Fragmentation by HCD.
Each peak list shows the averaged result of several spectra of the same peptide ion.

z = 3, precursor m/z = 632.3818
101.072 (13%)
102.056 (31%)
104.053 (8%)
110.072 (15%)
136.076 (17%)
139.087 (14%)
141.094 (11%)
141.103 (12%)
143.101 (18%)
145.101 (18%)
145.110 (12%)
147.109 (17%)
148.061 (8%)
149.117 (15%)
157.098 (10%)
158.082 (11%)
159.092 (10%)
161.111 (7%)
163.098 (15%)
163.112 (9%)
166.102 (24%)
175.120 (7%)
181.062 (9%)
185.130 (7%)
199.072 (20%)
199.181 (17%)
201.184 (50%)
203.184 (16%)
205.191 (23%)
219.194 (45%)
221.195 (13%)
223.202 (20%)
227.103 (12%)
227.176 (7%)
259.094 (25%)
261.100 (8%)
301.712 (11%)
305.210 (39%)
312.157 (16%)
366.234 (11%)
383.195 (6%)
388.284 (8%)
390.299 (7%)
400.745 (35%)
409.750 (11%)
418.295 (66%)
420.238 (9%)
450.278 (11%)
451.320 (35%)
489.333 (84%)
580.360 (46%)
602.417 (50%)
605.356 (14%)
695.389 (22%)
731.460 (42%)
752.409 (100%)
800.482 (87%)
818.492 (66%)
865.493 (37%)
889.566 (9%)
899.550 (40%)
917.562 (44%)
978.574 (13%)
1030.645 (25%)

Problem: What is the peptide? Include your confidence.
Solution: {"(+304.21)-IALESVLLGDK(+304.21)E": 0.99}

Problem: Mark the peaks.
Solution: 148.06 = y1 | 580.36 = y2 | 695.39 = y3 | 752.41 = y4 | 865.49 = y5 | 978.57 = y6 | 418.30 = b1 | 489.33 = b2 | 602.42 = b3 | 731.46 = b4 | 818.49 = b5 | 917.56 = b6 | 1030.65 = b7 | 800.48 = b5-H2O | 899.55 = b6-H2O | 390.30 = a1 | 889.57 = a6 | 185.13 = AL internal | 199.18 = LL-CO internal | 227.18 = LL internal | 605.36 = GDK(+304.21) internal | 102.06 = immonium E | 305.21 = intact tag

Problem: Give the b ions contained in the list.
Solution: b1, b2, b3, b4, b5, b6 and b7.

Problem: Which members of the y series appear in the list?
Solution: y1, y2, y3, y4, y5 and y6.